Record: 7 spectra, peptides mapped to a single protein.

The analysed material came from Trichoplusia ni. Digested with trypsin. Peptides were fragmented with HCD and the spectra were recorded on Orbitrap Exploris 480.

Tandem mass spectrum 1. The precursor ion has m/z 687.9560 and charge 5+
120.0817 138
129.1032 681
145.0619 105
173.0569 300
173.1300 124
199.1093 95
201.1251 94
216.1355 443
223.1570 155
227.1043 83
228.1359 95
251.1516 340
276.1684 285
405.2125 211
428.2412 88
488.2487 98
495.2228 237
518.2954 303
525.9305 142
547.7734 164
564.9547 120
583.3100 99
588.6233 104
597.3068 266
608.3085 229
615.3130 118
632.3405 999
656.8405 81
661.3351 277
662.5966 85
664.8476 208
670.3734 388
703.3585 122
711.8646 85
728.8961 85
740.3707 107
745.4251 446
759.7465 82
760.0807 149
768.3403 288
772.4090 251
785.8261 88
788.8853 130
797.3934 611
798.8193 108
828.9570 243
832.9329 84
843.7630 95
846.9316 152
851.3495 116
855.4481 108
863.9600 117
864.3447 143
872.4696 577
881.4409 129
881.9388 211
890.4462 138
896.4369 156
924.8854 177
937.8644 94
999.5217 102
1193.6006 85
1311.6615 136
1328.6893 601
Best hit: HLEDIC(cam)KPTVQTGNVSISKPETQQLNLETR
Match probability: 0.99
Assigned peaks: TV-CO internal 173.1300, PT internal 199.1093, TV internal 201.1251, SK internal 216.1355, a2 223.1570, PE internal 227.1043, VQ internal 228.1359, b2 251.1516, y2 276.1684, y3 405.2125, y7-H2O(2+) 428.2412, b4 495.2228, y4 518.2954, b9(2+) 547.7734, b15(3+) 564.9547, b10(2+) 597.3068, b5 608.3085, y5-NH3 615.3130, y5 632.3405, b11(2+) 661.3351, y11(2+) 664.8476, b12(2+) 711.8646, y12(2+) 728.8961, b13(2+) 740.3707, y6 745.4251, b6 768.3403, y13(2+) 772.4090, b14-NH3(2+) 788.8853, b14(2+) 797.3934, y14(2+) 828.9570, b15(2+) 846.9316, y15-NH3(2+) 863.9600, y15(2+) 872.4696, b16-H2O(2+) 881.4409, b16-NH3(2+) 881.9388, b16(2+) 890.4462, b7 896.4369, b10 1193.6006, y11-NH3 1311.6615, y11 1328.6893

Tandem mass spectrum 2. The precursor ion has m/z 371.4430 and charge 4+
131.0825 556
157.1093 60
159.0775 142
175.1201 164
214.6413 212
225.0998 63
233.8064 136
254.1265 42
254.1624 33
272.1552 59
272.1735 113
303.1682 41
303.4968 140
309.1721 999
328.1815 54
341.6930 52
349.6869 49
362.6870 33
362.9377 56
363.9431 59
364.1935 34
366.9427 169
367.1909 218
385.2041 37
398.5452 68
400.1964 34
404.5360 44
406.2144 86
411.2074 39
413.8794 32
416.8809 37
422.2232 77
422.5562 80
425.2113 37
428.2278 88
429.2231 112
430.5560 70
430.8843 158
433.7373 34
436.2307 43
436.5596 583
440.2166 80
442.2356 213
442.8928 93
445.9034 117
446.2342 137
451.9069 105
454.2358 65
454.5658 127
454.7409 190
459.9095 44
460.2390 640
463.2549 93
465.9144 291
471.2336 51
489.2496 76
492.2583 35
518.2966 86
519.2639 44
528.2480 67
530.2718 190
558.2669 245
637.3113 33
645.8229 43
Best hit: SANREPERDRPR
Match probability: 0.99
Assigned peaks: a2 131.0825, y1-H2O 157.1093, b2 159.0775, y1 175.1201, y3(2+) 214.6413, y5(3+) 233.8064, y2-H2O 254.1624, y4(2+) 272.1552, y2 272.1735, y7(3+) 309.1721, y5-NH3(2+) 341.6930, y11(4+) 349.6869, prec-H2O(4+) 366.9427, prec-NH3(4+) 367.1909, NRE internal 400.1964, b10(3+) 404.5360, y6-NH3(2+) 406.2144, b4 429.2231, y10(3+) 442.2356, y7-NH3(2+) 454.7409, y7(2+) 463.2549, y11(3+) 465.9144, ANRE internal 471.2336, y8-NH3(2+) 519.2639, b9(2+) 528.2480, a5 530.2718, b5 558.2669, b6-H2O 637.3113, b11-H2O(2+) 645.8229

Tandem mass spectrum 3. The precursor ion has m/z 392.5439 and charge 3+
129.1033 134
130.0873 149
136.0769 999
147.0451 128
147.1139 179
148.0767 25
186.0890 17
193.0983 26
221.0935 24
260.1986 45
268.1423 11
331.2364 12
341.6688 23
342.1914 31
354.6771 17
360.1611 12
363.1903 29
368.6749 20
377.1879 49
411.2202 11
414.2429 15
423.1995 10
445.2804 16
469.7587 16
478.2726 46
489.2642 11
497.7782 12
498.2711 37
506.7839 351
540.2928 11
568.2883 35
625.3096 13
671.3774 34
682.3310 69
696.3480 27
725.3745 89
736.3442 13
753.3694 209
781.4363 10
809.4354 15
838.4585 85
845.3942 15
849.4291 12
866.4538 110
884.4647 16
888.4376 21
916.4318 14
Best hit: YGQRPENALK
Match probability: 0.99
Assigned peaks: y1-H2O 129.1033, y1-NH3 130.0873, imm(Y) 136.0769, y1 147.1139, GQ internal 186.0890, a2 193.0983, b2 221.0935, y2 260.1986, y3 331.2364, GQR internal 342.1914, y7(2+) 414.2429, b7(2+) 423.1995, y4 445.2804, y8-NH3(2+) 469.7587, y8(2+) 478.2726, y9-H2O(2+) 497.7782, y9-NH3(2+) 498.2711, y9(2+) 506.7839, y6 671.3774, b7 845.3942, a8 888.4376, b8 916.4318

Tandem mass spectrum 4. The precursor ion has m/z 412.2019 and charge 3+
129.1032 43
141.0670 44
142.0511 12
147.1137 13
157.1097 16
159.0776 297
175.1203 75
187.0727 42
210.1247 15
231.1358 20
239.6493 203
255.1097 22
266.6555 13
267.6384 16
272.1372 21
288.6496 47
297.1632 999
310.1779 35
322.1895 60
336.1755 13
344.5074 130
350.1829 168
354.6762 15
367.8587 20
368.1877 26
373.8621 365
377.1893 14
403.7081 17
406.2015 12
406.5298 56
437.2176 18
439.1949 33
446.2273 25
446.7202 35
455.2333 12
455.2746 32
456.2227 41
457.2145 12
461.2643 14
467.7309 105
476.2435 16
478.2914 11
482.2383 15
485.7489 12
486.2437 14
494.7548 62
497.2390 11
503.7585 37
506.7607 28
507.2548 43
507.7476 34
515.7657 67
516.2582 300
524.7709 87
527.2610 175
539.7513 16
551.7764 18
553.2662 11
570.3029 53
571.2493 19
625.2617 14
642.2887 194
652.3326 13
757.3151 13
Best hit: DAPSRDDRFR
Match probability: 0.99
Assigned peaks: y1-H2O 157.1097, a2 159.0776, y1 175.1203, b2 187.0727, y3-NH3(2+) 231.1358, y3(2+) 239.6493, RD internal 272.1372, y4-NH3(2+) 288.6496, y4(2+) 297.1632, y2 322.1895, y8(3+) 350.1829, y5(2+) 354.6762, y9(3+) 373.8621, prec-H2O(3+) 406.2015, prec-NH3(3+) 406.5298, PSRD internal 456.2227, b8(2+) 457.2145, y3-NH3 461.2643, y7-NH3(2+) 467.7309, y7(2+) 476.2435, y3 478.2914, y8-H2O(2+) 515.7657, y8-NH3(2+) 516.2582, y8(2+) 524.7709, b5 527.2610, y9-NH3(2+) 551.7764, PSRDD internal 571.2493, b6-NH3 625.2617, b6 642.2887, b7 757.3151

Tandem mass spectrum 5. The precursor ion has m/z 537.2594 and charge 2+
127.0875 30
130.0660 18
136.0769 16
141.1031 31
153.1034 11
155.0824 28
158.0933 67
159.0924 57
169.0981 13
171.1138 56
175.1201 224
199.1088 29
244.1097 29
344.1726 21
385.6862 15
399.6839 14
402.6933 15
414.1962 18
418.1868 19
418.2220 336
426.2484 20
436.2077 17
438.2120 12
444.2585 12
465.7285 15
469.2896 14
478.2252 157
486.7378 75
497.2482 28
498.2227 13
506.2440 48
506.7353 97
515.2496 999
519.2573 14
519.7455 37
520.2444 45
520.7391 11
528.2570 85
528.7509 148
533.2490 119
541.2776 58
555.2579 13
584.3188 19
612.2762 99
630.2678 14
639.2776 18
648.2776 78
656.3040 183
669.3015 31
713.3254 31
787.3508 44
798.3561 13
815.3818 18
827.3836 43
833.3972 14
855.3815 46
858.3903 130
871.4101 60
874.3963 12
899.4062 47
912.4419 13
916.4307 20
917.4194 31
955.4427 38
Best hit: TPARDDGWR
Match probability: 0.99
Assigned peaks: PA-CO internal 141.1031, y1-NH3 158.0933, imm(W) 159.0924, PA internal 169.0981, a2 171.1138, y1 175.1201, b2 199.1088, GW internal 244.1097, y2-NH3 344.1726, y6(2+) 402.6933, y3 418.2220, b4 426.2484, y7(2+) 438.2120, y8-NH3(2+) 478.2252, y8(2+) 486.7378, prec-H2O(2+) 528.2570, prec-NH3(2+) 528.7509, y4 533.2490, b5 541.2776, PARDD internal 555.2579, PARDDG internal 612.2762, y5-H2O 630.2678, b6-NH3 639.2776, y5 648.2776, b6 656.3040, b7 713.3254, y6-NH3 787.3508, y7-NH3 858.3903, a8 871.4101, b8 899.4062, y8-NH3 955.4427

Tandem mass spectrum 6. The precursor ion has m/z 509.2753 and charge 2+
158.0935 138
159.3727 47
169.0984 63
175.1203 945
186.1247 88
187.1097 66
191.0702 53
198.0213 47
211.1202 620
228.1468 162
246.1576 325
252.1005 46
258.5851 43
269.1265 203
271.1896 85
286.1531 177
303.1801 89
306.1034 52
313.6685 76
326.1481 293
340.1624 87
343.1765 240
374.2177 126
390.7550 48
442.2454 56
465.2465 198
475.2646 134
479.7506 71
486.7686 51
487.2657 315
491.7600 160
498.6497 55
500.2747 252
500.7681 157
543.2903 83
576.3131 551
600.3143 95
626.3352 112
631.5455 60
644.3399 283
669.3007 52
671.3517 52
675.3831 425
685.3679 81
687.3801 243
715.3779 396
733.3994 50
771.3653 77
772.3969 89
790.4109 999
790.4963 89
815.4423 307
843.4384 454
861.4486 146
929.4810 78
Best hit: ARDVTTAQR
Match probability: 0.99
Assigned peaks: y1-NH3 158.0935, y1 175.1203, b2-NH3 211.1202, b2 228.1468, y2-NH3 286.1531, y2 303.1801, b6-H2O(2+) 313.6685, b3-NH3 326.1481, b3 343.1765, y3 374.2177, b4 442.2454, y8-NH3(2+) 465.2465, y4 475.2646, prec-H2O(2+) 500.2747, prec-NH3(2+) 500.7681, b5 543.2903, y5 576.3131, b6-H2O 626.3352, b6 644.3399, y6 675.3831, a7 687.3801, b7 715.3779, y7-H2O 772.3969, y7 790.4109, a8 815.4423, b8 843.4384, y8-NH3 929.4810

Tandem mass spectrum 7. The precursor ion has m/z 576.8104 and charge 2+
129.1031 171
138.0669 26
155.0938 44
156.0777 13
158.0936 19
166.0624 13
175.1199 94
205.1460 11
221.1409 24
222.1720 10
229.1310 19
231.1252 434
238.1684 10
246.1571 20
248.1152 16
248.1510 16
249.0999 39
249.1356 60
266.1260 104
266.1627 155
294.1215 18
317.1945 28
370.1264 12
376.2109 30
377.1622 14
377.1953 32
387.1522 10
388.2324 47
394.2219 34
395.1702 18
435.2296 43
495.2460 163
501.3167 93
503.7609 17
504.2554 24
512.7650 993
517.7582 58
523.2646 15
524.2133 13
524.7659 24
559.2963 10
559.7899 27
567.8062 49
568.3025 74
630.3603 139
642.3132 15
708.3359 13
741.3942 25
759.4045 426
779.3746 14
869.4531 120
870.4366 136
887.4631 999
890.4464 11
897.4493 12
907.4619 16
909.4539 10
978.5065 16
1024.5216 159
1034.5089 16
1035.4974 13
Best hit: KHQEELAAAR
Match probability: 0.99
Assigned peaks: y1-NH3 158.0936, y1 175.1199, y2-NH3 229.1310, a2 238.1684, y2 246.1571, b2-H2O 248.1510, b2-NH3 249.1356, HQ internal 266.1260, b2 266.1627, y3 317.1945, b3-H2O 376.2109, b3-NH3 377.1953, QEE internal 387.1522, y4 388.2324, b3 394.2219, HQE internal 395.1702, y8-H2O(2+) 435.2296, y5 501.3167, y9-H2O(2+) 503.7609, y9-NH3(2+) 504.2554, y9(2+) 512.7650, b4 523.2646, HQEE internal 524.2133, prec-H2O(2+) 567.8062, prec-NH3(2+) 568.3025, y6 630.3603, y7-H2O 741.3942, y7 759.4045, y8-H2O 869.4531, y8-NH3 870.4366, y8 887.4631, b8-NH3 890.4464, b8 907.4619, b9 978.5065, y9 1024.5216

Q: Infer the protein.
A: Eukaryotic translation initiation factor 3 subunit A (LOC113502878, A0A7E5WI27).

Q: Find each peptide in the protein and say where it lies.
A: YGQRPENALK (4-13), HLEDICKPTVQTGNVSISKPETQQLNLETR (206-235), ARDVTTAQR (745-753), KHQEELAAAR (843-852), TPARDDGWR (903-911), SANREPERDRPR (1013-1024), DAPSRDDRFR (1059-1068).

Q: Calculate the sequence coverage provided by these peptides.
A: Covered: 90 of 1180 residues = 8%.